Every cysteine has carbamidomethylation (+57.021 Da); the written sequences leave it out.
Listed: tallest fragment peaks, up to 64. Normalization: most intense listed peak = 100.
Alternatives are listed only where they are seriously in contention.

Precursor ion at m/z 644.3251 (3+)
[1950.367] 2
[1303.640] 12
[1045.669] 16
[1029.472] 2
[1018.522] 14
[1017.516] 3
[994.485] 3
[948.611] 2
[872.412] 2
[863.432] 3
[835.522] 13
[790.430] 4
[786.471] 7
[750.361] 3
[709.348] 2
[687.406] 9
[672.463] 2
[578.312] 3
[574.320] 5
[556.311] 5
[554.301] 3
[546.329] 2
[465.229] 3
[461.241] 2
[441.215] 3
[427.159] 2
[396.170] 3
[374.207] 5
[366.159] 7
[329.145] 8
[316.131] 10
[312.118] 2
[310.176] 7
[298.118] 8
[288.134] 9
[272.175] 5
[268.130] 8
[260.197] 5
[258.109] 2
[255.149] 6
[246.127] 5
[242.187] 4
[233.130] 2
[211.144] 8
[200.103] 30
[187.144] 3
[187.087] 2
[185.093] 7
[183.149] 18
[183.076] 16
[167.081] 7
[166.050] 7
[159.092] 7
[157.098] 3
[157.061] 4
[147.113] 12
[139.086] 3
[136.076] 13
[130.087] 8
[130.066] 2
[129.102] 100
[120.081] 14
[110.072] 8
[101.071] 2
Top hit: AQEWIPSTPMHVLMYK (50%) or AQEWLPSTPMHVIMYK (50%)
Precursor neutral mass: 1929.953 Da
Fragment annotation for the first candidate: 101.071: imm. Q | 110.072: imm. H | 129.102: y1-H2O | 130.087: y1-NH3 | 136.076: imm. Y | 147.113: y1 | 159.092: imm. W | 183.076: b2-NH3 | 200.103: b2 | 310.176: y2 | 312.118: b3-NH3 | 329.145: b3 | 366.159: int. PMH | 441.215: y3 | 461.241: y7²⁺ | 465.229: int. PMHV | 554.301: y4 | 578.312: int. PMHVL | 790.430: y6 | 1018.522: y8 | 1303.640: y11

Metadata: Conditions of this sample: organism: Treponema pedis; material: cell pellet. Digestion: trypsin. Spectrometer: Q Exactive.